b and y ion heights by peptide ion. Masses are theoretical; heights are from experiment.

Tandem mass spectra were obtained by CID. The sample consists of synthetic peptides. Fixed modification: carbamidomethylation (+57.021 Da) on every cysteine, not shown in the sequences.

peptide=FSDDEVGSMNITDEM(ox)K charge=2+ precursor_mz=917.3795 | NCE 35
- 294.148 | 1 (y2)
- 350.135 | 1 (b3)
- 423.191 | 1 (y3)
- 465.162 | 7 (b4)
- 499.220 | 8 (y8^2)
- 538.218 | 5 (y4)
- 571.247 | 1 (y10^2)
- 594.204 | 7 (b5)
- 620.781 | 4 (y11^2)
- 639.265 | 18 (y5)
- 685.302 | 1 (y12^2)
- 693.273 | 18 (b6)
- 742.816 | 6 (y13^2)
- 750.294 | 5 (b7)
- 752.349 | 6 (y6)
- 800.329 | 3 (y14^2)
- 837.326 | 5 (b8)
- 843.845 | 4 (y15^2)
- 866.392 | 14 (y7)
- 968.367 | 6 (b9)
- 997.433 | 12 (y8)
- 1082.410 | 3 (b10)
- 1084.465 | 16 (y9)
- 1141.486 | 100 (y10)
- 1195.494 | 11 (b11)
- 1240.555 | 29 (y11)
- 1296.541 | 2 (b12)
- 1369.597 | 6 (y12)
- 1411.568 | 6 (b13)
- 1484.624 | 3 (y13)
- 1540.611 | 1 (b14)
- 1599.651 | 1 (y14)
- 1686.683 | 1 (y15)
- 1687.646 | 4 (b15)

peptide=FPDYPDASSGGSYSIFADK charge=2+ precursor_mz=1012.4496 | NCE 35
- 333.177 | 3 (y3)
- 360.155 | 9 (b3)
- 480.245 | 15 (y4)
- 494.243 | 1 (y9^2)
- 523.219 | 17 (b4)
- 566.269 | 1 (y11^2)
- 593.329 | 5 (y5)
- 609.786 | 1 (y12^2)
- 620.271 | 1 (b5)
- 645.304 | 1 (y13^2)
- 680.361 | 8 (y6)
- 702.818 | 1 (y14^2)
- 735.298 | 13 (b6)
- 751.344 | 18 (y15^2)
- 806.336 | 6 (b7)
- 832.876 | 24 (y16^2)
- 843.425 | 6 (y7)
- 890.389 | 2 (y17^2)
- 893.368 | 4 (b8)
- 930.457 | 8 (y8)
- 938.915 | 25 (y18^2)
- 980.400 | 4 (b9)
- 987.478 | 6 (y9)
- 1037.421 | 1 (b10)
- 1044.500 | 15 (y10)
- 1094.443 | 1 (b11)
- 1131.532 | 19 (y11)
- 1181.475 | 2 (b12)
- 1218.564 | 25 (y12)
- 1289.601 | 23 (y13)
- 1344.538 | 3 (b13)
- 1404.628 | 7 (y14)
- 1431.570 | 2 (b14)
- 1501.681 | 100 (y15)
- 1544.654 | 7 (b15)
- 1664.744 | 9 (y16)
- 1691.722 | 3 (b16)
- 1762.760 | 3 (b17)
- 1779.771 | 6 (y17)
- 1876.824 | 1 (y18)
- 1877.786 | 6 (b18)

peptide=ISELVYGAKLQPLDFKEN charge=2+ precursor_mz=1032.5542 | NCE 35
- 330.166 | 5 (b3)
- 390.198 | 7 (y3)
- 443.250 | 6 (b4)
- 481.271 | 1 (b9^2)
- 537.267 | 25 (y4)
- 542.318 | 5 (b5)
- 552.290 | 1 (y9^2)
- 616.338 | 2 (y10^2)
- 650.369 | 1 (b12^2)
- 652.294 | 10 (y5)
- 680.367 | 2 (y12^2)
- 705.382 | 7 (b6)
- 761.899 | 4 (y13^2)
- 762.403 | 6 (b7)
- 764.424 | 2 (b14^2)
- 765.378 | 3 (y6)
- 811.433 | 5 (y14^2)
- 833.440 | 13 (b8)
- 837.959 | 3 (b15^2)
- 862.430 | 83 (y7)
- 867.975 | 11 (y15^2)
- 902.006 | 8 (b16^2)
- 932.496 | 10 (y16^2)
- 961.535 | 9 (b9)
- 966.527 | 54 (b17^2)
- 976.012 | 22 (y17^2)
- 990.489 | 6 (y8)
- 1074.619 | 29 (b10)
- 1103.573 | 15 (y9)
- 1202.678 | 100 (b11)
- 1231.668 | 16 (y10)
- 1299.731 | 2 (b12)
- 1302.705 | 9 (y11)
- 1359.727 | 33 (y12)
- 1412.815 | 16 (b13)
- 1522.790 | 29 (y13)
- 1527.842 | 66 (b14)
- 1621.858 | 6 (y14)
- 1674.910 | 12 (b15)
- 1734.943 | 1 (y15)
- 1803.005 | 2 (b16)
- 1863.985 | 1 (y16)
- 1932.048 | 1 (b17)
- 1951.017 | 1 (y17)

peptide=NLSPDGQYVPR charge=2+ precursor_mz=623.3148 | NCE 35
- 175.119 | 1 (y1)
- 228.134 | 28 (b2)
- 272.172 | 14 (y2)
- 315.166 | 17 (b3)
- 360.195 | 1 (y6^2)
- 371.240 | 4 (y3)
- 412.219 | 1 (b4)
- 417.709 | 1 (y7^2)
- 466.235 | 15 (y8^2)
- 509.751 | 50 (y9^2)
- 527.246 | 1 (b5)
- 534.303 | 4 (y4)
- 566.293 | 3 (y10^2)
- 584.267 | 1 (b6)
- 662.362 | 1 (y5)
- 712.326 | 2 (b7)
- 719.383 | 4 (y6)
- 834.410 | 2 (y7)
- 875.389 | 3 (b8)
- 931.463 | 100 (y8)
- 974.458 | 17 (b9)
- 1018.495 | 51 (y9)
- 1071.510 | 1 (b10)

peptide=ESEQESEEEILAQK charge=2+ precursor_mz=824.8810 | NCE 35
- 275.171 | 7 (y2)
- 346.124 | 47 (b3)
- 346.208 | 47 (y3)
- 459.293 | 65 (y4)
- 474.183 | 5 (b4)
- 480.256 | 1 (y8^2)
- 572.377 | 25 (y5)
- 588.293 | 1 (y10^2)
- 603.226 | 13 (b5)
- 652.322 | 11 (y11^2)
- 690.258 | 6 (b6)
- 701.419 | 30 (y6)
- 716.844 | 11 (y12^2)
- 760.360 | 4 (y13^2)
- 819.300 | 1 (b7)
- 830.462 | 15 (y7)
- 948.343 | 7 (b8)
- 959.504 | 30 (y8)
- 1046.536 | 100 (y9)
- 1077.385 | 11 (b9)
- 1175.579 | 46 (y10)
- 1190.469 | 31 (b10)
- 1303.554 | 51 (b11)
- 1303.638 | 51 (y11)
- 1374.591 | 15 (b12)
- 1432.680 | 1 (y12)
- 1502.649 | 9 (b13)
- 1519.712 | 1 (y13)